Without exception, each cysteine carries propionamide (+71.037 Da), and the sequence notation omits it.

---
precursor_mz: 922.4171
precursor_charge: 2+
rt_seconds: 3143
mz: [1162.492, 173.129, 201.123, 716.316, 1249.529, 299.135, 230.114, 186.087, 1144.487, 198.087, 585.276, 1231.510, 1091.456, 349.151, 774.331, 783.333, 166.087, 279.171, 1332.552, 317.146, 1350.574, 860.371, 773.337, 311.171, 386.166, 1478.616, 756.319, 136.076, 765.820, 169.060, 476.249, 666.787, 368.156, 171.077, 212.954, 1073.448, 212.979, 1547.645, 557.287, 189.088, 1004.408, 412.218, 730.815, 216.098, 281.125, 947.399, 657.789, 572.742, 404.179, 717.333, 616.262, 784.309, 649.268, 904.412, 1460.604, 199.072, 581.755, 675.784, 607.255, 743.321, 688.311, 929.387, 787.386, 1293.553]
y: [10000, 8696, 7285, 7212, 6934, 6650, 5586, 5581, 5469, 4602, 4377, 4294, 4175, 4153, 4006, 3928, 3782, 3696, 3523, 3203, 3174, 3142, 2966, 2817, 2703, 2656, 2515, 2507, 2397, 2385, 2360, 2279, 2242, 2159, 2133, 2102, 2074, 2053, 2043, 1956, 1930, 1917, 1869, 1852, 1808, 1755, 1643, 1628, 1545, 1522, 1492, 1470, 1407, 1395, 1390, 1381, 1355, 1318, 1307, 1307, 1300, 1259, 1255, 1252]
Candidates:
#1 GQYVHMGSSGSASTQSLF | firm, 99%
Modifications: none | Molecular formula: C78H118N22O28S | Monoisotopic mass: 1842.8207 Da | Share of listed intensity explained: 81% | Backbone bonds with an ion: 14 of 17 | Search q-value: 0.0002 | Protein match: Fructose-bisphosphate aldolase B (ALDOB, Q3T0S5) | Position in protein: 341-358 | Organism: Bos taurus | Specificity: one end was not made by the enzyme | Order not shown by the fragments: G1-Q2, V4-H5, G10-S11
Explained peaks:
1162.492 b12
173.129 internal SL-CO
201.123 internal SL
716.316 b6
1249.529 b13
299.135 internal STQ-H2O
230.114 internal TQ
186.087 b2
1144.487 b12-H2O
198.087 internal QS-H2O
585.276 b5
1231.510 b13-H2O
1091.456 b11
349.151 b3
774.331 b16-H2O++
783.333 b16++
166.087 y1
279.171 y2
1332.552 b14-H2O
317.146 internal STQ
1350.574 b14
860.371 b8
773.337 b7
1478.616 b15
756.319 b7-NH3
136.076 immonium Y
169.060 b2-NH3
476.249 y4-H2O
666.787 b14-H2O++
171.077 internal ST-H2O
1073.448 b11-H2O
1547.645 b16-H2O
189.088 internal ST
730.815 b15-H2O++
216.098 internal QS
947.399 b9
572.742 b12-H2O++
404.179 internal STQS
616.262 b13-H2O++
1460.604 b15-H2O
581.755 b12++
675.784 b14++
929.387 b9-H2O

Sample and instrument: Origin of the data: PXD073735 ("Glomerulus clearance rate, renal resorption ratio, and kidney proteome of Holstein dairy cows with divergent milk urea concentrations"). Material from Bos taurus was analysed. Proteins were digested with trypsin. The instrument in this experiment was Q Exactive HF.